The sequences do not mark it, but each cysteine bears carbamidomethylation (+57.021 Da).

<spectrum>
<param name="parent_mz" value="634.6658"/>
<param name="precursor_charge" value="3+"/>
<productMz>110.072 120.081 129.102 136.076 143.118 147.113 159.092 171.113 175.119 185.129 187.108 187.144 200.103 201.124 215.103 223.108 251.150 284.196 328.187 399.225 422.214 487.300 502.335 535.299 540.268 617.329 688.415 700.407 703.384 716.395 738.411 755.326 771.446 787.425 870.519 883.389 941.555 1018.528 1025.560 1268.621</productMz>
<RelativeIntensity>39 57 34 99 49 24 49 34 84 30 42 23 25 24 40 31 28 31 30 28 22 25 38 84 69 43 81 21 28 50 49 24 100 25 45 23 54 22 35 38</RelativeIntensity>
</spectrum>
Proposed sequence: HIGNLVSYDSQWTLIR
Certainty: 99%
PTMs: none | Calculated mass: 1900.9795 Da | Precursor mass error: -2.1 ppm | Share of listed intensity explained: 36% | Bond coverage: 8 of 15 | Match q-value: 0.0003 | Protein match: Retrotransposon hot spot (RHS) protein, putative (3B10.5, Q584N8) | Species: Trypanosoma brucei
Ions assigned: imm Y = 136.076, y1 = 175.119, b5 = 535.299, y5 = 688.415, imm W = 159.092, imm H = 110.072, y10 = 1268.621, y4 = 502.335, b2 = 251.150, b7-H2O = 703.384, y8 = 1018.528, b4 = 422.214

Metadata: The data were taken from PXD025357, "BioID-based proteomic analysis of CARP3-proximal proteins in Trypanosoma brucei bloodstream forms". The material is from Trypanosoma brucei. Experimental condition: material: cells; time: bloodstream form. Enzymatic digestion was performed using trypsin. Instrument for these spectra: Q Exactive. Peaks come from MaxQuant's processed lists, in which most multiply charged fragments are given as 1+.